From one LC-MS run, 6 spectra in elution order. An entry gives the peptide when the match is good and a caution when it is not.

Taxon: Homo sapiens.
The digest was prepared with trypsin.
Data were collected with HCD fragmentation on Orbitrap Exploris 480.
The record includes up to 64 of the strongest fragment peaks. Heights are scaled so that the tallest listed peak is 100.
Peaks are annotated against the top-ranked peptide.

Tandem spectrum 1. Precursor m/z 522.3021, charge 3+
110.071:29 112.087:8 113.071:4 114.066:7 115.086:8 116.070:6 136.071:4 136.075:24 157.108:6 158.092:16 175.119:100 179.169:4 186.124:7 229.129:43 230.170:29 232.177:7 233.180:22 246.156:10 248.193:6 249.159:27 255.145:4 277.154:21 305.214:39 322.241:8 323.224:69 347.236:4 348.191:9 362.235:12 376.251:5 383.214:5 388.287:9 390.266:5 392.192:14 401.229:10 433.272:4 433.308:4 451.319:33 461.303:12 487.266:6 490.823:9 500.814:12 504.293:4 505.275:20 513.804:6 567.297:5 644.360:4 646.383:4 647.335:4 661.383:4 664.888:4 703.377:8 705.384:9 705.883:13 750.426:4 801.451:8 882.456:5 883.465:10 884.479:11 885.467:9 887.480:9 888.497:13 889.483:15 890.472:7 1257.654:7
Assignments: none made
Call: unassigned

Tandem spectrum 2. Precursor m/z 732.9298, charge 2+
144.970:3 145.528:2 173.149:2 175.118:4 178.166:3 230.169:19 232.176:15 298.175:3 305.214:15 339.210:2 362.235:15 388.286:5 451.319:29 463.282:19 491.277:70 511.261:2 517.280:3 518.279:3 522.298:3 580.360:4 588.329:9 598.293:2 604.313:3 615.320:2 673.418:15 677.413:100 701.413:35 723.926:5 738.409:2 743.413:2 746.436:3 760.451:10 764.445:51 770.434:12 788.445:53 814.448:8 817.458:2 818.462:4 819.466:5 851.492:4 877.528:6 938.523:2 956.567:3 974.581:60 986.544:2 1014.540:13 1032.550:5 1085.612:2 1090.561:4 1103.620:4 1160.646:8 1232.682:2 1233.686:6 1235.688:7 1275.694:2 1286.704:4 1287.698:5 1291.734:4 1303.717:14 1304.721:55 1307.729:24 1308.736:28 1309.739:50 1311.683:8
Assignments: 298.175 PLS internal, 305.214 whole tag, 362.235 b1+, 451.319 y1+, 463.282 a2+, 491.277 b2+, 580.360 y2+, 588.329 b3+, 673.418 a4+, 677.413 y3+, 701.413 b4+, 723.926 p-H2O++, 746.436 y4-H2O+, 760.451 a5+, 764.445 y4+, 770.434 b5-H2O+, 788.445 b5+, 877.528 y5+, 956.567 y6-H2O+, 974.581 y6+, 986.544 a7+, 1014.540 b7+, 1085.612 y7-H2O+, 1103.620 y7+
Call: (tmtpro)-GEPLSPEK(tmtpro) [0.98]
Formula: C53[13C]14H111N11[15N]4O20
Protein: Immunoglobulin mu heavy chain (P0DOX6)
Residues: 492-499

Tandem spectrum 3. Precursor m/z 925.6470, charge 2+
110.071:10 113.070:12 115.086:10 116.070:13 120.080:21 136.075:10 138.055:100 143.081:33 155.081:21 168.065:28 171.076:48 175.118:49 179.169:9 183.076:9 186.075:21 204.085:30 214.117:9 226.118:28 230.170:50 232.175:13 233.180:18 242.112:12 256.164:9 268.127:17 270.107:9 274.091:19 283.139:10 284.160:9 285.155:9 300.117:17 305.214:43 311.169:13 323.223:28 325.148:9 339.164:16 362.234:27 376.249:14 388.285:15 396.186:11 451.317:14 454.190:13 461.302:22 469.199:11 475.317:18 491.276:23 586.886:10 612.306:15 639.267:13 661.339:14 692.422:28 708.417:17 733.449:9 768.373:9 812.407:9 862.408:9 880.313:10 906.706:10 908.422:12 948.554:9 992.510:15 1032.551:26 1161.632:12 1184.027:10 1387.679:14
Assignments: none made
Call: none found

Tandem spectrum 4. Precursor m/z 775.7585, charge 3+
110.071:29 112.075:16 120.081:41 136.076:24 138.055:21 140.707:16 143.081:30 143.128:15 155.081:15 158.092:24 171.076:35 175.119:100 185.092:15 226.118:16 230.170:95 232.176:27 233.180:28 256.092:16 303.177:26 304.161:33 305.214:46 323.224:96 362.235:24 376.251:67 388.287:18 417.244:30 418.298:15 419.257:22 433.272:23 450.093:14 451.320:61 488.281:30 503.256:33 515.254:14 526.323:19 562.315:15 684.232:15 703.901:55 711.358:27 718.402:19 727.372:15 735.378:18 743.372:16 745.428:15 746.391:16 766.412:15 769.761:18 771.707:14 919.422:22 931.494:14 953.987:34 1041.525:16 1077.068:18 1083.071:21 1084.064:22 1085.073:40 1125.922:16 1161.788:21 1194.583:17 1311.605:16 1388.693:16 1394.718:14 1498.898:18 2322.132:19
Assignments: none made
Call: not identified

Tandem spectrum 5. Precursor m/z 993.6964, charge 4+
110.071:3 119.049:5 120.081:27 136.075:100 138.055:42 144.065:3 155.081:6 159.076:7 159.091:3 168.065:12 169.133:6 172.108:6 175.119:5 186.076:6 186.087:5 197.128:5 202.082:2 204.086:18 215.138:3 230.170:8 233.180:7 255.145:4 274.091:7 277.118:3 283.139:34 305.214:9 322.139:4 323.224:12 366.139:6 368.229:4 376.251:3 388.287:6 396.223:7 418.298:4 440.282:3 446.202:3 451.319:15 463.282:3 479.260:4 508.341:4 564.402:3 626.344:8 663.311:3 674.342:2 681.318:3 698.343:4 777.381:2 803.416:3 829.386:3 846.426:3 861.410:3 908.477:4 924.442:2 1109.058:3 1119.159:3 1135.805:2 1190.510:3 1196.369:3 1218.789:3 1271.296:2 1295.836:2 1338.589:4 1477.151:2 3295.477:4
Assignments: none made
Call: none found

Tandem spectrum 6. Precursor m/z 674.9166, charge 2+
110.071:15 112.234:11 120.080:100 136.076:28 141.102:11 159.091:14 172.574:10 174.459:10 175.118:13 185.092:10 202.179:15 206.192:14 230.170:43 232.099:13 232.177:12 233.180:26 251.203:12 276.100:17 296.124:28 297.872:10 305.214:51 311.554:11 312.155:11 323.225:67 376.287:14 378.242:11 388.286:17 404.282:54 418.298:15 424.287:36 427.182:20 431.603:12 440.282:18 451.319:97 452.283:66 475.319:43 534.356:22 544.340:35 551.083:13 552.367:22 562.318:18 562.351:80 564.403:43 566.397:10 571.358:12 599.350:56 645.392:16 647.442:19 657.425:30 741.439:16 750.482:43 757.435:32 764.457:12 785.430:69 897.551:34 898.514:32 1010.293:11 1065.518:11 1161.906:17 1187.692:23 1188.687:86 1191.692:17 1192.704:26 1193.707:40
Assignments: none made
Call: not identified